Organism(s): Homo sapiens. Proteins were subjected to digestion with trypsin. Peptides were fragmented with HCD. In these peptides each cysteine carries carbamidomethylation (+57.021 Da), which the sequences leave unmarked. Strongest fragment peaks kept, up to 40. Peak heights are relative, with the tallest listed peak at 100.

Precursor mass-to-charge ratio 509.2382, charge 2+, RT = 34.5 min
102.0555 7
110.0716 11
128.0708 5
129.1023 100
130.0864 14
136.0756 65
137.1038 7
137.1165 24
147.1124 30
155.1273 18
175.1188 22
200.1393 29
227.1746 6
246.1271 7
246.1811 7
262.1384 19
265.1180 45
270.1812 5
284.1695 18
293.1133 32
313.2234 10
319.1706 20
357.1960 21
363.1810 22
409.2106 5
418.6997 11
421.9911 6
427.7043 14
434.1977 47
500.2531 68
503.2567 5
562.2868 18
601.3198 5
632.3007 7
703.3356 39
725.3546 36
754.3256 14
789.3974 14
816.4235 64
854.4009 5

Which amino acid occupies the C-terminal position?
Arginine (R)

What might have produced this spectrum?
YEYKDGSR
Conf.: 99%

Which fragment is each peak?
102.0555 = E immonium, 136.0756 = Y immonium, 175.1188 = y1, 265.1180 = a2, 293.1133 = b2, 319.1706 = y3, 363.1810 = y6^2, 418.6997 = y7-18^2, 427.7043 = y7^2, 434.1977 = y4, 562.2868 = y5, 725.3546 = y6, 854.4009 = y7

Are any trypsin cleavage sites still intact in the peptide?
Cleavage did not occur after K4; the total is 1.

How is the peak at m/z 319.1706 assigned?
m/z 319.1706 is assigned as y3, that is, the last 3 residues (GSR), charge 1+.

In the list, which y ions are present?
y1, y3, y4, y5, y6 and y7.

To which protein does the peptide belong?
Proteasome inhibitor PI31 subunit (PSMF1, Q92530), residues 69 to 76.